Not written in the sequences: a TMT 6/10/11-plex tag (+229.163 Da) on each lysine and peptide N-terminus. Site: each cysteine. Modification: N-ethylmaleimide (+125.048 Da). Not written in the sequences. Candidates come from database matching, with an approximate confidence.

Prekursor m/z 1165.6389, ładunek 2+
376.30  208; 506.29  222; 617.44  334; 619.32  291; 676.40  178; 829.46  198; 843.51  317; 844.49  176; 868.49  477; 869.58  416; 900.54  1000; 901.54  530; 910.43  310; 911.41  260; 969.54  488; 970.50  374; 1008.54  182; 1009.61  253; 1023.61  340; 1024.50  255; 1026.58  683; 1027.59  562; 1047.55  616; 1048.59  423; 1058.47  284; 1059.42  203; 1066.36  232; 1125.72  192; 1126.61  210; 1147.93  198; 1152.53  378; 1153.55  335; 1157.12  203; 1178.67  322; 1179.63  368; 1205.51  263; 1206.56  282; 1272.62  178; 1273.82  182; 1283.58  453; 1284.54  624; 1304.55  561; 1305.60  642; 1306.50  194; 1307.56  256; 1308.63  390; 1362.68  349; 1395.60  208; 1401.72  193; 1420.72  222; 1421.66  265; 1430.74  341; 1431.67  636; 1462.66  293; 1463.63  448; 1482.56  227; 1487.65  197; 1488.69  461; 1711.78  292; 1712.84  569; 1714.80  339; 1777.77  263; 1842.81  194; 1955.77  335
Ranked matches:
1. EFIGSFLEMFGPEGALK (prob. 99%)
Modified residues: only the fixed ones; Mass error: +8.5 ppm; Share of listed intensity explained: 37%; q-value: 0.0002; Neutral mass: 2329.263 Da
Ion assignments:
- y1, 376.30
- b2, 506.29
- y4, 617.44
- b3, 619.32
- b4, 676.40
- y6, 843.51
- y6 iso1, 844.49
- y7, 900.54
- y7 iso1, 901.54
- b6, 910.43
- b7, 1023.61
- b7 iso1, 1024.50
- y8, 1047.55
- y8 iso1, 1048.59
- b8, 1152.53
- b8 iso1, 1153.55
- y9, 1178.67
- b9, 1283.58
- y10, 1307.56
- y11, 1420.72
- b10, 1430.74
- b11, 1487.65
- y14, 1711.78

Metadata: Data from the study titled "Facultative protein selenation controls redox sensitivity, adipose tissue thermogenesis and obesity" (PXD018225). The origin of the sample is Mus musculus. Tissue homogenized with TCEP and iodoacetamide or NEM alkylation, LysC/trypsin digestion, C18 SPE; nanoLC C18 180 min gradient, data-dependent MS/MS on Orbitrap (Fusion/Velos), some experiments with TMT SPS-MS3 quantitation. Proteolysis was carried out with trypsin. Spectra were acquired by CID fragmentation; the instrument was LTQ Orbitrap Velos. Low-resolution MS/MS; allow 0.5 m/z on fragment masses.